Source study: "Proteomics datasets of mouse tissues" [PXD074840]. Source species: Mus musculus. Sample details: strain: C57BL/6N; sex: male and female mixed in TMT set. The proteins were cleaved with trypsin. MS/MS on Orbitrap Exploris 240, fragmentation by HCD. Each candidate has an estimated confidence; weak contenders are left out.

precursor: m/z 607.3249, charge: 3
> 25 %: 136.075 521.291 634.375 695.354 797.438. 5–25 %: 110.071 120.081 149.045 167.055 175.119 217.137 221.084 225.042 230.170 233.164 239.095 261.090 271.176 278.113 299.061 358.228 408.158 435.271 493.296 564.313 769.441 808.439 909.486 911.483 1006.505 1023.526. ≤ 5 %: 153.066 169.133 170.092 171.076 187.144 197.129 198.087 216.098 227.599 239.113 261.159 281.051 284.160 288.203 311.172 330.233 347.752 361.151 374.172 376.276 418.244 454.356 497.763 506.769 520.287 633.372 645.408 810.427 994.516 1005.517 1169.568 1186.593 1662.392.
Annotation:
y1 175.119
y2 288.203
y3 435.271
y4 564.313
y5 695.354
y6 808.439
y7 909.486
y8 1023.526
y9 1186.593
b2 358.228
b3 521.291
b4 634.375
b5 797.438
b6 911.483
y2-NH3 271.176
y3-NH3 418.244
y8-H2O 1005.517
y8-NH3 1006.505
y9-NH3 1169.568
b7-H2O 994.516
a2 330.233
a3 493.296
a5 769.441
internal NT-H2O 198.087
internal NT 216.098
internal FI-CO 233.164
internal ME 261.090
internal FI 261.159
internal YN 278.113
internal LME 374.172
internal MEF 408.158
F immonium 120.081
Y immonium 136.075
intact tag 230.170
Sequences that fit:
#1 (tmt)-GAYIYNTLMEFIR: firm
Precursor mass error: -0.7 ppm | Cleavages seen: 11 of 12 | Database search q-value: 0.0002 | Source protein: Threonine--tRNA ligase 1, cytoplasmic (Tars1, Q9D0R2) | Location: 348-360 | Observed mass: 1818.953 Da | Residues whose order the peaks leave open: G1-A2